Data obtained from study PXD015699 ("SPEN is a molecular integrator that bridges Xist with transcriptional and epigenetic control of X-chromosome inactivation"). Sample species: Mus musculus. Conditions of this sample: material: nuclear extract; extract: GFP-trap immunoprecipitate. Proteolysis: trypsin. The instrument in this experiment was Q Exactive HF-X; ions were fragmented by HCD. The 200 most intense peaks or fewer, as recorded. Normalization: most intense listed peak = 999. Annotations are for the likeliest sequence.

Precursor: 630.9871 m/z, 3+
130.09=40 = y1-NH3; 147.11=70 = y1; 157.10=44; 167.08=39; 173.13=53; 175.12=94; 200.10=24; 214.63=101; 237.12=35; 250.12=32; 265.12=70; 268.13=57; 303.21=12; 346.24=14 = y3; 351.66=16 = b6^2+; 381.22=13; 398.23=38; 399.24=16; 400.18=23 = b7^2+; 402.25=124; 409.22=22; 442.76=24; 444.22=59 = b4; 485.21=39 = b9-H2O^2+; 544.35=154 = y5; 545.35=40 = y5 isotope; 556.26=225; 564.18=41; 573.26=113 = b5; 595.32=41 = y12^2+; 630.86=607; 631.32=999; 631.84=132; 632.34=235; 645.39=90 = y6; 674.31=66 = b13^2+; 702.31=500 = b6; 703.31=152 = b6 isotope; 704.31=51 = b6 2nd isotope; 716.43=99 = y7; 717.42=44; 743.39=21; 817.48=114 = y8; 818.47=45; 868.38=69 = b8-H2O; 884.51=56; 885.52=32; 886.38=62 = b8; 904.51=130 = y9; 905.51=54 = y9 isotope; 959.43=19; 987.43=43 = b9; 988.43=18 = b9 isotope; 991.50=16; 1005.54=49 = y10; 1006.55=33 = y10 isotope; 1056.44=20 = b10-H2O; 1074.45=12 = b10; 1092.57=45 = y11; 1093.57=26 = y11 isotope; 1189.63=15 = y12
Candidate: RSAEEEPSTSTATPTAKK 99%
Modified residues: none; Theoretical neutral mass: 1889.9330 Da; Precursor error: +3.4 ppm; Matched intensity: 41%; Bonds covered: 12 of 17; Source protein: RING-type E3 ubiquitin-protein ligase PPIL2 (Ppil2, Q9D787); Taxon: Mus musculus